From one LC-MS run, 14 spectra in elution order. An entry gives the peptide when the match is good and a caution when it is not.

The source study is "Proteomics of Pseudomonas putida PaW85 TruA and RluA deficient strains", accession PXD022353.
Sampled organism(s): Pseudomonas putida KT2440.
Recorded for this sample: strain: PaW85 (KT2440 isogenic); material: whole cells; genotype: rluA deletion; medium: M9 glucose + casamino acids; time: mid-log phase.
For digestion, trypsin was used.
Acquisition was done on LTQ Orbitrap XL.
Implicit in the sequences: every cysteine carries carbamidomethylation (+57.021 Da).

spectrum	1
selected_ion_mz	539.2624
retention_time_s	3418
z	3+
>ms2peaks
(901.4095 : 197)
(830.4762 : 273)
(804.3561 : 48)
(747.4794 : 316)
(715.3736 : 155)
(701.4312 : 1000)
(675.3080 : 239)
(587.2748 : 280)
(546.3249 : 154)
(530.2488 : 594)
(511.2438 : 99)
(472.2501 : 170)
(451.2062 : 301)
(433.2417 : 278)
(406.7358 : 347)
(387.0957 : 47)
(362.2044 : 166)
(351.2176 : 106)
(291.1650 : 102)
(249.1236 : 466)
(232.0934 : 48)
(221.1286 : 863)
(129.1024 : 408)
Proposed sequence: RSLDDKPEYSYSR
Posterior probability: 0.90
Modifications: none
Backbone bonds with an ion: 5 of 12
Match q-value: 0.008
Species: Pseudomonas putida
Interpreted peaks:
| m/z | ion |
|---|---|
| 451.2062 | y7²⁺ |
| 472.2501 | b4 |
| 587.2748 | b5 |
| 675.3080 | y5 |
| 715.3736 | b6 |
| 804.3561 | y6 |
| 901.4095 | y7 |

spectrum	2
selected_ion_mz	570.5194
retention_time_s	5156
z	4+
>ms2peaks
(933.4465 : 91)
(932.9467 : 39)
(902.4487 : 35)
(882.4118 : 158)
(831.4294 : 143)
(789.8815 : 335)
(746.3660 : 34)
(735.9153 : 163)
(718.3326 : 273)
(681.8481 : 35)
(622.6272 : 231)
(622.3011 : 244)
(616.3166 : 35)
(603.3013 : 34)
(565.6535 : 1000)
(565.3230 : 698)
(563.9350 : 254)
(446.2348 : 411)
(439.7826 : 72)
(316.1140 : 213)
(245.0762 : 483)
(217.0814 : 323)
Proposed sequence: DEAVTGQSEMLKAEENRSER
Posterior probability: 0.90
Modifications: none
Backbone bonds with an ion: 8 of 19
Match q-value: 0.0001
Species: Pseudomonas putida
Interpreted peaks:
| m/z | ion |
|---|---|
| 217.0814 | a2 |
| 245.0762 | b2 |
| 316.1140 | b3 |
| 616.3166 | y10²⁺ |
| 622.3011 | y16³⁺ |
| 681.8481 | y11²⁺ |
| 746.3660 | y12²⁺ |
| 789.8815 | y13²⁺ |
| 882.4118 | y15²⁺ |
| 932.9467 | y16²⁺ |

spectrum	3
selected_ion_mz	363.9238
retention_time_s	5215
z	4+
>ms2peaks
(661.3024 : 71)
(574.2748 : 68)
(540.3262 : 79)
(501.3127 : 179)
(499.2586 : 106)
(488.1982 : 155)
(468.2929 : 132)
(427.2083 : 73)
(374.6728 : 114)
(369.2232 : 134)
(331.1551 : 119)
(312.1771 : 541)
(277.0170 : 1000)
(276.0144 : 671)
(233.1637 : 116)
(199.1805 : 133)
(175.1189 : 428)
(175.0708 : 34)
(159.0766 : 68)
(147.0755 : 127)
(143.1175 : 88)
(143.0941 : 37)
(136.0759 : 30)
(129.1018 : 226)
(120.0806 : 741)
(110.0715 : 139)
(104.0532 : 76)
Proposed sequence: KMMNLSSSFDHR
Posterior probability: 0.99
Modifications: none
Backbone bonds with an ion: 6 of 11
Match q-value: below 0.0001
Interpreted peaks:
| m/z | ion |
|---|---|
| 104.0532 | immonium M |
| 110.0715 | immonium H |
| 120.0806 | immonium F |
| 147.0755 | SS-CO internal |
| 175.0708 | SS internal |
| 175.1189 | y1 |
| 312.1771 | y2 |
| 331.1551 | y5²⁺ |
| 374.6728 | y6²⁺ |
| 427.2083 | y3 |
| 488.1982 | b4-NH3 |
| 574.2748 | y4 |
| 661.3024 | y5 |

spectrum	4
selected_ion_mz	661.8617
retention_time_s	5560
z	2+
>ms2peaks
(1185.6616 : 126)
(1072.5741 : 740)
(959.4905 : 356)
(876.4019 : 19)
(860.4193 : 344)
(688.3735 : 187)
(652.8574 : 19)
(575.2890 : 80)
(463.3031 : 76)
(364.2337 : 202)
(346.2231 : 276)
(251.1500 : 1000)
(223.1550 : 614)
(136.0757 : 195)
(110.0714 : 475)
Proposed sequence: HLLVGDIGGTNAR
Posterior probability: 0.99
Modifications: none
Backbone bonds with an ion: 6 of 12
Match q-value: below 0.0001
Species: Pseudomonas putida
Interpreted peaks:
| m/z | ion |
|---|---|
| 110.0714 | immonium H |
| 223.1550 | a2 |
| 251.1500 | b2 |
| 346.2231 | b3-H2O |
| 364.2337 | b3 |
| 463.3031 | b4 |
| 575.2890 | y6 |
| 652.8574 | parent-H2O²⁺ |
| 688.3735 | y7 |
| 860.4193 | y9 |
| 959.4905 | y10 |
| 1072.5741 | y11 |
| 1185.6616 | y12 |

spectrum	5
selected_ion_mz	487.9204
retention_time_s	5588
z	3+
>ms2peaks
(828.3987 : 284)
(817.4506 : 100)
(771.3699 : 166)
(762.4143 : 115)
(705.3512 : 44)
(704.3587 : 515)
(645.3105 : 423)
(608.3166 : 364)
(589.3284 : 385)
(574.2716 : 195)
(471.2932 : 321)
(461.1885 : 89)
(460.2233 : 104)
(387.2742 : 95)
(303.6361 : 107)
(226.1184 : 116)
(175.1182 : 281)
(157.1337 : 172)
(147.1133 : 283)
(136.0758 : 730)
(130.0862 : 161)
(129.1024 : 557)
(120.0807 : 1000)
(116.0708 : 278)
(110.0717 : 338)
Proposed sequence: HHADLALDSDIVR
Posterior probability: 0.99
Modifications: none
Backbone bonds with an ion: 7 of 12
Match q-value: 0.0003
Species: Pseudomonas putida
Interpreted peaks:
| m/z | ion |
|---|---|
| 110.0717 | immonium H |
| 175.1182 | y1 |
| 387.2742 | y3 |
| 461.1885 | b4 |
| 574.2716 | b5 |
| 589.3284 | y5 |
| 645.3105 | b6 |
| 704.3587 | y6 |
| 817.4506 | y7 |

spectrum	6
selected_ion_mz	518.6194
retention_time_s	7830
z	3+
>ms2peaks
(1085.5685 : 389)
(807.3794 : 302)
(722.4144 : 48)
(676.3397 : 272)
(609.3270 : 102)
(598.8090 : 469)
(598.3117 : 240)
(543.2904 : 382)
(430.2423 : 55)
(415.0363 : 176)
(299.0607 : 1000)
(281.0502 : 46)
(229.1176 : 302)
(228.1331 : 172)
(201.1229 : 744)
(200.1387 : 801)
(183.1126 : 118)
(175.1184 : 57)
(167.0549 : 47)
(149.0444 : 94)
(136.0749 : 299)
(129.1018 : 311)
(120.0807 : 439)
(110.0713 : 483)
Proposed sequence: NLLQPEHLTVYAR
Posterior probability: 0.99
Modifications: none
Backbone bonds with an ion: 6 of 12
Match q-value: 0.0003
Species: Pseudomonas putida
Interpreted peaks:
| m/z | ion |
|---|---|
| 110.0713 | immonium H |
| 136.0749 | immonium Y |
| 175.1184 | y1 |
| 183.1126 | TV-H2O internal |
| 200.1387 | a2 |
| 201.1229 | TV internal |
| 228.1331 | b2 |
| 430.2423 | y7²⁺ |
| 543.2904 | y9²⁺ |
| 598.3117 | y10-H2O²⁺ |
| 598.8090 | y10-NH3²⁺ |
| 609.3270 | y5 |
| 722.4144 | y6 |
| 1085.5685 | y9 |

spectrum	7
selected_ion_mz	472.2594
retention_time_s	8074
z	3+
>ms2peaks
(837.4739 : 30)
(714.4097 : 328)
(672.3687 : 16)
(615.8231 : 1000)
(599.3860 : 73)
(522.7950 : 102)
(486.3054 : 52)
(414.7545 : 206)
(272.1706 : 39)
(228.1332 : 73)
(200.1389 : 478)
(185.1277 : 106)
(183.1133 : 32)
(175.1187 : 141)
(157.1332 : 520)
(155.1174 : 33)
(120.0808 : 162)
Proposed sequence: ALGETDLAEALRR
Posterior probability: 0.90
Modifications: none
Backbone bonds with an ion: 5 of 12
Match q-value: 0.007
Species: Pseudomonas putida
Interpreted peaks:
| m/z | ion |
|---|---|
| 157.1332 | a2 |
| 175.1187 | y1 |
| 185.1277 | b2 |
| 414.7545 | y7²⁺ |
| 522.7950 | y9²⁺ |
| 615.8231 | y11²⁺ |
| 672.3687 | y12²⁺ |

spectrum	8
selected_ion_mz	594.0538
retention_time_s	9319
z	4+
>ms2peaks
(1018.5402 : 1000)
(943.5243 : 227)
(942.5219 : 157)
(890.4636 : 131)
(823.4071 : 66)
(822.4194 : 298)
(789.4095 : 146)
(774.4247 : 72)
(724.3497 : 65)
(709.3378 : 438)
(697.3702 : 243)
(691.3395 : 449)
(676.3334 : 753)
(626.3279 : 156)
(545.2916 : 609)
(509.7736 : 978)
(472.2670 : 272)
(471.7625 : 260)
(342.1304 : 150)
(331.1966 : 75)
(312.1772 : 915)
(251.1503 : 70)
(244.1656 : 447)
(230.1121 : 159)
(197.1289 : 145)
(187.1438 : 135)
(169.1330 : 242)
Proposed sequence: AAPLLACAASESAAAPVLNPADHR
Posterior probability: 0.80
Competing matches: ATPLLACAASEGAAAPVLNPADHR (0.10)
Interpreted peaks, assuming the first:
| m/z | ion |
|---|---|
| 169.1330 | PV-CO internal |
| 197.1289 | PV internal |
| 230.1121 | AAS internal |
| 312.1772 | y2 |
| 509.7736 | y9²⁺ |
| 545.2916 | y10²⁺ |
| 626.3279 | PLLACA internal |
| 697.3702 | b7 |
| 709.3378 | y6 |
| 822.4194 | y7 |
| 1018.5402 | y9 |

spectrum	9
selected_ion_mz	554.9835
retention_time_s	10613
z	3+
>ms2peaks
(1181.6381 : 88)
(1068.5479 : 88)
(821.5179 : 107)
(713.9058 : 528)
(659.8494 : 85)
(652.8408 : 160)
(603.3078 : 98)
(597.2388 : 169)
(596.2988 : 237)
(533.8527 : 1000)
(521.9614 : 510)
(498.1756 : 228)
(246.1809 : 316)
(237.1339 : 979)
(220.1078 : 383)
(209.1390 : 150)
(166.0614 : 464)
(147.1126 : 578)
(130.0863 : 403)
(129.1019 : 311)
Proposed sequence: VHNMDPLRDLLLVK
Posterior probability: 0.90
Modifications: none
Backbone bonds with an ion: 7 of 13
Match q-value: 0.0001
Species: Pseudomonas putida
Interpreted peaks:
| m/z | ion |
|---|---|
| 129.1019 | y1-H2O |
| 130.0863 | y1-NH3 |
| 147.1126 | y1 |
| 209.1390 | a2 |
| 237.1339 | b2 |
| 246.1809 | y2 |
| 498.1756 | HNMD internal |
| 521.9614 | y13³⁺ |
| 533.8527 | y9²⁺ |
| 596.2988 | b10²⁺ |
| 597.2388 | b5 |
| 652.8408 | b11²⁺ |
| 713.9058 | y12²⁺ |

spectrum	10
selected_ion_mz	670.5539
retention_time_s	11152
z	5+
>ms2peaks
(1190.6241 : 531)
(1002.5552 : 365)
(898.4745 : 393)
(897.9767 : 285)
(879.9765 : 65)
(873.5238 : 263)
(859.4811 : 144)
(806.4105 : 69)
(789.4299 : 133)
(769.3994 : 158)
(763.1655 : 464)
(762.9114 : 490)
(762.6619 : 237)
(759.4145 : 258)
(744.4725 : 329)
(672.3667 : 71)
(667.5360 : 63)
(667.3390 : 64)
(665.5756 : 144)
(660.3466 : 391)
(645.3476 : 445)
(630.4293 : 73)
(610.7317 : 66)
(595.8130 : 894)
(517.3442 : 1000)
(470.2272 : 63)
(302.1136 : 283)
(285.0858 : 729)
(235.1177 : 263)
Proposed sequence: WDPHTHPIVTELKGTVTFVGMEENITIKR
Posterior probability: 0.90
Modifications: none
Backbone bonds with an ion: 11 of 28
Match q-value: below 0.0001
Species: Pseudomonas putida
Interpreted peaks:
| m/z | ion |
|---|---|
| 235.1177 | PH internal |
| 302.1136 | b2 |
| 517.3442 | y4 |
| 595.8130 | y10²⁺ |
| 630.4293 | y5 |
| 645.3476 | y11²⁺ |
| 744.4725 | y6 |
| 769.3994 | y13²⁺ |
| 806.4105 | b14²⁺ |
| 873.5238 | y7 |
| 897.9767 | y16²⁺ |
| 898.4745 | y16²⁺ M+1 |
| 1002.5552 | y8 |
| 1190.6241 | y10 |

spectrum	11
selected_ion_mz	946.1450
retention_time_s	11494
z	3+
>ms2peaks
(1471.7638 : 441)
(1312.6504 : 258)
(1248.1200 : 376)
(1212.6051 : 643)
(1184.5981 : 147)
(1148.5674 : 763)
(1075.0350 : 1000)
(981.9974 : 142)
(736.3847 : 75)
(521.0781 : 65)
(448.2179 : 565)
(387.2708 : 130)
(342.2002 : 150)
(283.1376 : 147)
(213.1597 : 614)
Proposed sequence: VLEAGAFGETYNIGGWNEKANIDIVR
Posterior probability: 0.90
Modifications: none
Backbone bonds with an ion: 8 of 25
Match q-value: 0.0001
Species: Pseudomonas putida
Interpreted peaks:
| m/z | ion |
|---|---|
| 213.1597 | b2 |
| 342.2002 | b3 |
| 387.2708 | y3 |
| 448.2179 | YNIG internal |
| 736.3847 | y13²⁺ |
| 981.9974 | y17²⁺ |
| 1075.0350 | y19²⁺ |
| 1148.5674 | y20²⁺ |
| 1212.6051 | y22²⁺ |
| 1248.1200 | y23²⁺ |
| 1312.6504 | y24²⁺ |
| 1471.7638 | y13 |

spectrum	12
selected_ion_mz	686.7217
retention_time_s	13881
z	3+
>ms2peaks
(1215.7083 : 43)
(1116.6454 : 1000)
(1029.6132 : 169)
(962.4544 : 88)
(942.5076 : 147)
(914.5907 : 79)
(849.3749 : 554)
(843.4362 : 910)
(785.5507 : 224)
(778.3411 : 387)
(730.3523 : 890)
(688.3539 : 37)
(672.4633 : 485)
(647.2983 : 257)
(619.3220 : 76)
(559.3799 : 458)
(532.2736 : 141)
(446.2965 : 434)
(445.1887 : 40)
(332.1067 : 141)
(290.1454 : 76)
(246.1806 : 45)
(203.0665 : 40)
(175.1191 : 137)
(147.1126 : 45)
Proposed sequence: KVMDAGQLVSDELIISLVK
Posterior probability: 0.99
Modifications: none
Backbone bonds with an ion: 11 of 18
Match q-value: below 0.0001
Species: Pseudomonas putida
Interpreted peaks:
| m/z | ion |
|---|---|
| 147.1126 | y1 |
| 203.0665 | SD internal |
| 246.1806 | y2 |
| 332.1067 | SDE internal |
| 445.1887 | SDEL internal |
| 446.2965 | y4 |
| 559.3799 | y5 |
| 672.4633 | y6 |
| 730.3523 | b7 |
| 785.5507 | y7 |
| 843.4362 | b8 |
| 914.5907 | y8 |
| 942.5076 | b9 |
| 1029.6132 | y9 |
| 1116.6454 | y10 |
| 1215.7083 | y11 |

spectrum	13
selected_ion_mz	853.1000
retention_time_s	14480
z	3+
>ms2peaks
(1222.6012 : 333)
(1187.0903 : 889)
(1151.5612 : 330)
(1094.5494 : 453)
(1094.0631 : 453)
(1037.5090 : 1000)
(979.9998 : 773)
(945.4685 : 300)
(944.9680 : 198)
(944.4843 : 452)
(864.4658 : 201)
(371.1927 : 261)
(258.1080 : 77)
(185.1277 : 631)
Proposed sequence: IAADLDACWEVLAEPIQTVMRR
Posterior probability: 0.90
Modifications: only the fixed ones
Backbone bonds with an ion: 8 of 21
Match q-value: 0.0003
Species: Pseudomonas putida
Interpreted peaks:
| m/z | ion |
|---|---|
| 185.1277 | b2 |
| 258.1080 | AAD internal |
| 371.1927 | b4 |
| 864.4658 | y14²⁺ |
| 944.4843 | y15²⁺ |
| 979.9998 | y16²⁺ |
| 1037.5090 | y17²⁺ |
| 1094.0631 | y18²⁺ |
| 1151.5612 | y19²⁺ |
| 1187.0903 | y20²⁺ |
| 1222.6012 | y21²⁺ |

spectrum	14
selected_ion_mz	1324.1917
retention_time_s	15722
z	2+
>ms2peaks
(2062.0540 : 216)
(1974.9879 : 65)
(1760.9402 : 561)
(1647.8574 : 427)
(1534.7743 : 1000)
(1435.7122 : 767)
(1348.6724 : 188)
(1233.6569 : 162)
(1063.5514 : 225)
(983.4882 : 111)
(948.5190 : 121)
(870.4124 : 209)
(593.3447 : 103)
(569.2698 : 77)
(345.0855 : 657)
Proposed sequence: LNGMGLSDVLIVSDAVDQNLYLAAR
Posterior probability: 0.90
Modifications: none
Backbone bonds with an ion: 10 of 24
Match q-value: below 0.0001
Species: Pseudomonas putida
Interpreted peaks:
| m/z | ion |
|---|---|
| 569.2698 | b6-NH3 |
| 593.3447 | y5 |
| 870.4124 | b9-NH3 |
| 948.5190 | y8 |
| 983.4882 | b10-NH3 |
| 1063.5514 | y9 |
| 1233.6569 | y11 |
| 1348.6724 | y12 |
| 1435.7122 | y13 |
| 1534.7743 | y14 |
| 1647.8574 | y15 |
| 1760.9402 | y16 |
| 2062.0540 | y19 |